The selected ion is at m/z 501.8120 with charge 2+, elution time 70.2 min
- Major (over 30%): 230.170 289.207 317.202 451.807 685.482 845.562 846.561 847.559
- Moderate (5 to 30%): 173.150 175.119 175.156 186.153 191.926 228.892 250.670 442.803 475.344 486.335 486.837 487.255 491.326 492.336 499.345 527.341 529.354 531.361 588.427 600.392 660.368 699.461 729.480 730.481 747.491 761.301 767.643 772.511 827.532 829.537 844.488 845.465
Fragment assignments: y1 (175.12) | y6 (660.37) | b4 (600.39) | b5 (699.46) | tag ion (230.17)
Best candidate: [+229.1629]-ILGSVER, probability 90%
Mods: a TMT 6/10/11-plex tag on the N-terminus; Chemical formula: C41[13C]4H80N11[15N]O13; Theoretical neutral mass: 1001.6072 Da; Precursor mass error: +2.2 ppm; Intensity explained: 14%; Measured neutral mass: 1001.609 Da

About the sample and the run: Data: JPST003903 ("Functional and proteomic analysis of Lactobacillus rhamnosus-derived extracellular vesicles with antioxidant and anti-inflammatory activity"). Sample from Lacticaseibacillus rhamnosus. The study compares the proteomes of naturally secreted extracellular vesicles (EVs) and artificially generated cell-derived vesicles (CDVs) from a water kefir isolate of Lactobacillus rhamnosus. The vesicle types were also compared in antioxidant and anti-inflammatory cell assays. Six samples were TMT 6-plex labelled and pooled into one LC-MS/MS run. Sample conditions: strain: BS-Pro-8 (KCTC 15876BP); material: bacterial vesicles (extracellular vesicles and cell-derived vesicles, pooled); method: TMT 6-plex, nano-LC C18, Orbitrap Exploris 480; tmt channels: extracellular vesicles and cell-derived vesicles. Digest: trypsin. The method of fragmentation was HCD.